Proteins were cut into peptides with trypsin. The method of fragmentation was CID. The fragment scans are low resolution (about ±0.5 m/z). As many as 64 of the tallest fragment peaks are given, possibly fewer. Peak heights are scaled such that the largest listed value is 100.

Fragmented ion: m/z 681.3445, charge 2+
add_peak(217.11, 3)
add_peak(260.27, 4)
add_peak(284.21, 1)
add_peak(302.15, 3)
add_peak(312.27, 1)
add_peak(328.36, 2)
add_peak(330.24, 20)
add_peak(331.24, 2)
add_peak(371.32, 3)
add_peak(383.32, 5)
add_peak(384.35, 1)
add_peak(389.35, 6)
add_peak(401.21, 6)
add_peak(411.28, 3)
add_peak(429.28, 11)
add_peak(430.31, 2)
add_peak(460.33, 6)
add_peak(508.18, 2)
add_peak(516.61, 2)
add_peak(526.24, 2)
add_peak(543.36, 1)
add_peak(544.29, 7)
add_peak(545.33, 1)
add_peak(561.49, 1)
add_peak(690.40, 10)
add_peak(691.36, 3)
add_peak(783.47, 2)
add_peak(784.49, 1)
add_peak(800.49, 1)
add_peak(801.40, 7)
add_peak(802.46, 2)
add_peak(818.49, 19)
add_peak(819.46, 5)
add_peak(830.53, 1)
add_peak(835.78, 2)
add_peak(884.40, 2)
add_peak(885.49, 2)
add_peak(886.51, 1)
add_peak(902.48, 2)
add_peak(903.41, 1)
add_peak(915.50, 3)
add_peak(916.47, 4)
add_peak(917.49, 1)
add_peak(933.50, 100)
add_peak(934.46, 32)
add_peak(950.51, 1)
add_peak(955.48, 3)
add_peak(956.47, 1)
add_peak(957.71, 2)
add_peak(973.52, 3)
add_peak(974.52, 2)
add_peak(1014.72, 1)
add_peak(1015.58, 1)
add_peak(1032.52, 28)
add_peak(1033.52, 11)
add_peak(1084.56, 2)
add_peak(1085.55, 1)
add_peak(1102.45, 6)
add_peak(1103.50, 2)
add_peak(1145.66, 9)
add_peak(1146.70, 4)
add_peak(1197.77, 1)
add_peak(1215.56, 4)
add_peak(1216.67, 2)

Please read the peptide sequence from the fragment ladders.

Precursor neutral mass is 1360.674 Da (m/z 681.3445, charge state 2+).

y fragments, read from the C-terminus, starting with one water and one proton (19.018):
y2 260.27: +241.25 = a gap consistent with K/Q + L/I
y3 389.35: +129.08 = E
y4 460.33: +70.98 = A
y6 690.40: +230.07 = a gap consistent with D + D, or E + T, or M + V
y7 818.49: +128.09 = K/Q
y8 933.50: +115.01 = D
y9 1032.52: +99.02 = V
y10 1145.66: +113.14 = L/I
Spacing between the final y ion and MH+: 216.02 = a gap consistent with D + T, or E + S

b series, read from the N-terminus, beginning at a proton (1.007):
b2 217.11: +216.10 = a gap consistent with D + T, or E + S
b3 330.24: +113.13 = L/I
b4 429.28: +99.04 = V
b? 902.48: +473.20 = a gap that this step does not resolve
b? 973.52: +71.04 = A
b? 1102.45: +128.93 = E
b? 1215.56: +113.11 = L/I
From the final b ion to the full peptide (MH+, water subtracted): 128.11 = K/Q

Sequence with mass gaps: [216.10 Da]LVD(K/Q)[230.07 Da]AEL(K/Q). L = Leu or Ile.

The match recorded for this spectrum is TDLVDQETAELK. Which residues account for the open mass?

TD weighs 216.075, for the gap of 216.10.
ET weighs 230.090, for the gap of 230.07.
The peptide's calculated mass is 1360.672 Da.

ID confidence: 99%
Ions assigned: y2+ at 260.27, y3+ at 389.35, y4+ at 460.33, y6+ at 690.40, y7+ at 818.49, y8+ at 933.50, y9+ at 1032.52, y10+ at 1145.66, b2+ at 217.11, b3+ at 330.24, b4+ at 429.28, b8+ at 902.48, b9+ at 973.52, b10+ at 1102.45, b11+ at 1215.56, y3-H2O+ at 371.32, y8-H2O+ at 915.50, y8-NH3+ at 916.47, b4-H2O+ at 411.28, b5-H2O+ at 526.24, b9-H2O+ at 955.48, b10-H2O+ at 1084.56, a3+ at 302.15, b4+ isotope at 430.31, y6+ isotope at 691.36, y7+ isotope at 819.46, b8+ isotope at 903.41, y8-NH3+ isotope at 917.49, y8+ isotope at 934.46, b9+ isotope at 974.52, y9+ isotope at 1033.52, b10+ isotope at 1103.50, y10+ isotope at 1146.70, b11+ isotope at 1216.67